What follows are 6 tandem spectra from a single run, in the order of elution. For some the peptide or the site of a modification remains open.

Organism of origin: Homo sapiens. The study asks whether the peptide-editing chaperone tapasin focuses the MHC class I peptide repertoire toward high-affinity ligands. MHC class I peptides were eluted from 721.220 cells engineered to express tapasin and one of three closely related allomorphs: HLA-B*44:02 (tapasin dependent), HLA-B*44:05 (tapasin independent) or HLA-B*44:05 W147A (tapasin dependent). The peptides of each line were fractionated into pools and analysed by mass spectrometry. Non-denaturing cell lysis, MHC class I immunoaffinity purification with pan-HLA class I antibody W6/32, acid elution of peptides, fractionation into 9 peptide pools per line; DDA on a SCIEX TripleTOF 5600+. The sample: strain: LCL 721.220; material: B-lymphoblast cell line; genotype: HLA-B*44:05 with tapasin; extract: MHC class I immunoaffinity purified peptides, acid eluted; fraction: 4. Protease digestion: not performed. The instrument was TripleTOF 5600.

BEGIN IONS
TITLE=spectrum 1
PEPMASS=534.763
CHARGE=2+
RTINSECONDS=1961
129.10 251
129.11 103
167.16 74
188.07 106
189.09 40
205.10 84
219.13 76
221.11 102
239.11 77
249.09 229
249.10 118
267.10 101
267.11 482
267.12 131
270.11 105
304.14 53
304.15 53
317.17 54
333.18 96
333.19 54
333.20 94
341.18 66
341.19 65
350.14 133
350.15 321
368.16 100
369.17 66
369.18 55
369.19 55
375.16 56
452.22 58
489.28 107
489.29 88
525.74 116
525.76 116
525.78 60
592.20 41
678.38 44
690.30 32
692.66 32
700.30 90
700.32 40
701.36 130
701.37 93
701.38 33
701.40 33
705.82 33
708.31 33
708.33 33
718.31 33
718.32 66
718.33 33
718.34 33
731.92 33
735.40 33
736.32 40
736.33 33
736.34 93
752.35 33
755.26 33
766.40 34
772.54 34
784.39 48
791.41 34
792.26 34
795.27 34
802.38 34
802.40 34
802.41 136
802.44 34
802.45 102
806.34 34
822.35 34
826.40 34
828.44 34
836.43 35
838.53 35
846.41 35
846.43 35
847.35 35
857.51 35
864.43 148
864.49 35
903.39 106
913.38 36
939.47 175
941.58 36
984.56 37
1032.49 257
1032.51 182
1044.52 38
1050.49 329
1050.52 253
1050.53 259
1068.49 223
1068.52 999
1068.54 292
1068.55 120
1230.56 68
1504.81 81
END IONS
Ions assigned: y1 = 205.10, y2 = 333.19, y4 = 489.28, y6 = 701.36, y7 = 802.41, y8 = 939.47, b2 = 267.11, b3 = 368.16, b7 = 736.33, b8 = 864.43, y7-H2O = 784.39, b2-H2O = 249.10, b3-H2O = 350.15, b7-H2O = 718.31, b8-H2O = 846.41, a2 = 239.11, a7 = 708.33, a8 = 836.43, parent-H2O++ = 525.76, parent = 1068.52, internal PDGV = 369.18
Peptide: EHTPDGVKW (0.99)
Calculated mass: 1067.5036 Da | Intensity explained: 34% | Taxon: Homo sapiens | Neutral mass: 1067.511 Da | Residues the ladder does not order: P4-D5, G6-V7

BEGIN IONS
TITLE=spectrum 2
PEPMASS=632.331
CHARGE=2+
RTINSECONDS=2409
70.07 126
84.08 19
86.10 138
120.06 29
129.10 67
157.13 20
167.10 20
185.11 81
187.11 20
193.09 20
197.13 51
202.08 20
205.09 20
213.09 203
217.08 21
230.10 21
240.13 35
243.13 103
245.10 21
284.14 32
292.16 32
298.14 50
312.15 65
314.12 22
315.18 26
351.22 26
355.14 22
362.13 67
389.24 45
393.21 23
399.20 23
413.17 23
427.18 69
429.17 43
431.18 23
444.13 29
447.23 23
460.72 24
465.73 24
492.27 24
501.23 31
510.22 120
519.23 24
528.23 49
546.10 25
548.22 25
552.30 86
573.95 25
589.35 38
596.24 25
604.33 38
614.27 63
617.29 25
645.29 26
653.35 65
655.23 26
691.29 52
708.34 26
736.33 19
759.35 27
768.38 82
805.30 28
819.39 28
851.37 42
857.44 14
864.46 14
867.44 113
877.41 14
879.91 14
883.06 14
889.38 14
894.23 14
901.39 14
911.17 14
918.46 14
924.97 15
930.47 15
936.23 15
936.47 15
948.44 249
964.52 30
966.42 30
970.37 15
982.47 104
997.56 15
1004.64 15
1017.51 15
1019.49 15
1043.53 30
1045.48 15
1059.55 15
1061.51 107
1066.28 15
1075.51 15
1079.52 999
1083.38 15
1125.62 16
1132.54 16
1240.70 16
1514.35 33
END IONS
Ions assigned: y3 = 389.24, y4 = 552.30, y5 = 653.35, y6 = 768.38, y7 = 867.44, y8 = 982.47, y9 = 1079.52, b10 = 1132.54, y2-H2O = 243.13, y9-H2O = 1061.51, a2 = 157.13, internal TYK = 393.21, internal PDVDT = 528.23, internal PDVDTY = 691.29, immonium K-NH3 = 84.08
Peptide: IAPDVDTYKEI (0.99)
Calculated mass: 1262.6394 Da | Intensity explained: 39% | Taxon: Homo sapiens | Neutral mass: 1262.647 Da | Residues the ladder does not order: I1-A2, K9-E10

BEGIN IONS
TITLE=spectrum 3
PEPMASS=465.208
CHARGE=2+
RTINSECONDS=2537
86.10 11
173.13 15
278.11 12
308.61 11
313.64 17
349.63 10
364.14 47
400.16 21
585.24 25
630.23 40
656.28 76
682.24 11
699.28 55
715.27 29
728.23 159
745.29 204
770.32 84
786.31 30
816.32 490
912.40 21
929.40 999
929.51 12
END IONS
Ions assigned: none
Peptide: no reliable match
Neutral mass: 928.401 Da

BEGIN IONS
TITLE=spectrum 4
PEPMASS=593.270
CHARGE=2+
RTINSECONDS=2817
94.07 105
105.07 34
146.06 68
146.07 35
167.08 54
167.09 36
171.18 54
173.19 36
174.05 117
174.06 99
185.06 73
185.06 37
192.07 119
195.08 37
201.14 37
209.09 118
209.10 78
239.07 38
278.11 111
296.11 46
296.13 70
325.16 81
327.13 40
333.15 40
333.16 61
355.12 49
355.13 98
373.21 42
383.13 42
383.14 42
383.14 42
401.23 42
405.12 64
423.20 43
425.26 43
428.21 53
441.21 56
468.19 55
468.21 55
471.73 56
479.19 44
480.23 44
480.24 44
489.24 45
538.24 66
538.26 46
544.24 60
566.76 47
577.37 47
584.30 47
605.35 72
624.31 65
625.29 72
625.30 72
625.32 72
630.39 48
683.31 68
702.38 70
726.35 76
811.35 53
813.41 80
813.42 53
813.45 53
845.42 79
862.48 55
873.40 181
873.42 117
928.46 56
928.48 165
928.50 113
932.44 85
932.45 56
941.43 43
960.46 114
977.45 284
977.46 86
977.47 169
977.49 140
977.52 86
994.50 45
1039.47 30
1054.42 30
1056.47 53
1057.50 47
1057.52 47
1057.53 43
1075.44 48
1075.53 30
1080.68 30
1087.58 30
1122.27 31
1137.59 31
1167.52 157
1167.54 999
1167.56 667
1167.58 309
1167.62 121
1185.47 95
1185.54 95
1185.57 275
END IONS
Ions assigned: none
Peptide: no reliable match
Neutral mass: 1184.525 Da

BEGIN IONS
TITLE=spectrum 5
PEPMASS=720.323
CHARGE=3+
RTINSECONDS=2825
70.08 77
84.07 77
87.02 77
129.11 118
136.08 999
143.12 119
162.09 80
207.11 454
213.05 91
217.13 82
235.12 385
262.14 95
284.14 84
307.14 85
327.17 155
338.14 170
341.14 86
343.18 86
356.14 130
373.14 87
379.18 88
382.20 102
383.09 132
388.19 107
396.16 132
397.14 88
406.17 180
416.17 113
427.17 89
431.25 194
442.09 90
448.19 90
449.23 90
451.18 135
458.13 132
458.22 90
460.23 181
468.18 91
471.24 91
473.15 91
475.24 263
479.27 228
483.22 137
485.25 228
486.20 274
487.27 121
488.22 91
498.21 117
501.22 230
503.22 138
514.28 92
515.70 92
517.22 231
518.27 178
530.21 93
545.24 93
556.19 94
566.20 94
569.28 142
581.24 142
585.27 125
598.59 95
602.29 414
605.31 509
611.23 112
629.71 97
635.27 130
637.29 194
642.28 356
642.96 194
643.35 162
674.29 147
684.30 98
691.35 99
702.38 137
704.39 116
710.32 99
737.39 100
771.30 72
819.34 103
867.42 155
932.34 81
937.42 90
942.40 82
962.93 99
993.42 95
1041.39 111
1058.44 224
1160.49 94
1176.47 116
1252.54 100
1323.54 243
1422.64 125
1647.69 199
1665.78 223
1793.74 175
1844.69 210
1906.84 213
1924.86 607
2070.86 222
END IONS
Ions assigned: none
Peptide: no reliable match
Neutral mass: 2157.947 Da

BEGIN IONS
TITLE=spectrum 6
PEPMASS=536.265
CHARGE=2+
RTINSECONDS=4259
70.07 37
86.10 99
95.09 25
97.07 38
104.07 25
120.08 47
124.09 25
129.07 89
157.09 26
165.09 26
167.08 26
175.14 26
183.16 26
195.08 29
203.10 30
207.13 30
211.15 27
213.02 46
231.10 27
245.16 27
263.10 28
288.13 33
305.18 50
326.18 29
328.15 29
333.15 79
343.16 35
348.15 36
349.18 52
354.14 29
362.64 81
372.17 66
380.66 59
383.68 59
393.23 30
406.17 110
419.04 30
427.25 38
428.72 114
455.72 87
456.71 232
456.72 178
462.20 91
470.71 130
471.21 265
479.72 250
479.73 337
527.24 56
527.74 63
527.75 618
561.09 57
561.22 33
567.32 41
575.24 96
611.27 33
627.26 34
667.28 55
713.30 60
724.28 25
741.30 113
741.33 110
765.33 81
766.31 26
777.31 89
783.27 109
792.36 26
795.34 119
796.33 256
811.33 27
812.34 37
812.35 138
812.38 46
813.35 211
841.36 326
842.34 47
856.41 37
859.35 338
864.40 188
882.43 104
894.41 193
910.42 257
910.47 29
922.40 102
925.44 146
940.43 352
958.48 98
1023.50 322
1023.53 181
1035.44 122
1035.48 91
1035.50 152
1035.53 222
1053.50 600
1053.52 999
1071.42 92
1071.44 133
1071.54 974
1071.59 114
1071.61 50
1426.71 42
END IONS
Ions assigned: none
Peptide: none found
Neutral mass: 1070.515 Da